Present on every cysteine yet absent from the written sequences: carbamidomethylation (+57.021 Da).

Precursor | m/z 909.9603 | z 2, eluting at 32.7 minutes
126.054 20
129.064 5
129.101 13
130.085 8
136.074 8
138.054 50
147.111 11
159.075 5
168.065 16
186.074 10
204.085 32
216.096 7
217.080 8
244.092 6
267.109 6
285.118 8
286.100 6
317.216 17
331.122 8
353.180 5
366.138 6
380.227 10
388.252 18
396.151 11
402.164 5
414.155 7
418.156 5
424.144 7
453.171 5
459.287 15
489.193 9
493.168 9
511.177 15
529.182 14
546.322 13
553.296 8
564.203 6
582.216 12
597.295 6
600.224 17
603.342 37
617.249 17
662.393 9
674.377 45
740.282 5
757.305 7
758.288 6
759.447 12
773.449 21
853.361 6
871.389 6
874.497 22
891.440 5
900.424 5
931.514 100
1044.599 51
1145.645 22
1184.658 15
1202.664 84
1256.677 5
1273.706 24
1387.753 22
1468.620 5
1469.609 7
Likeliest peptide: GASSENAGTLGTVAGSAAGLK
P(correct): 0.99
Other candidates: n/a
Modifications: none
Molecular formula: C74H127N23O30
Mass error: -3.2 ppm
Bonds covered: 17 of 20
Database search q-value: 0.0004
Taxon: Homo sapiens
Precursor neutral mass: 1817.906 Da
Termini: one end was not made by the enzyme
Order not shown by the fragments: G1-A2, S4-E5, G19-L20
Fragment ions: 147.11 y1, 317.22 y3, 388.25 y4, 459.29 y5, 546.32 y6, 603.34 y7, 674.38 y8, 773.45 y9, 874.50 y10, 931.51 y11, 1044.60 y12, 1145.65 y13, 1202.66 y14, 1273.71 y15, 1387.75 y16, 129.06 b2, 216.10 b3, 617.25 b7, 129.10 y1-H2O, 130.09 y1-NH3, 1184.66 y14-H2O, 1256.68 y15-NH3, 285.12 b4-H2O, 414.16 b5-H2O, 529.18 b6-NH3, 600.22 b7-NH3, 757.31 b9-H2O, 758.29 b9-NH3, 159.08 internal-AS, 217.08 internal-SE, 244.09 internal-EN, 331.12 internal-SEN, 418.16 internal-SSEN

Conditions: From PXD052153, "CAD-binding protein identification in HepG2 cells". Biological source: Homo sapiens. The sample was digested using trypsin. Instrument used: Q Exactive. Fragmentation used: HCD.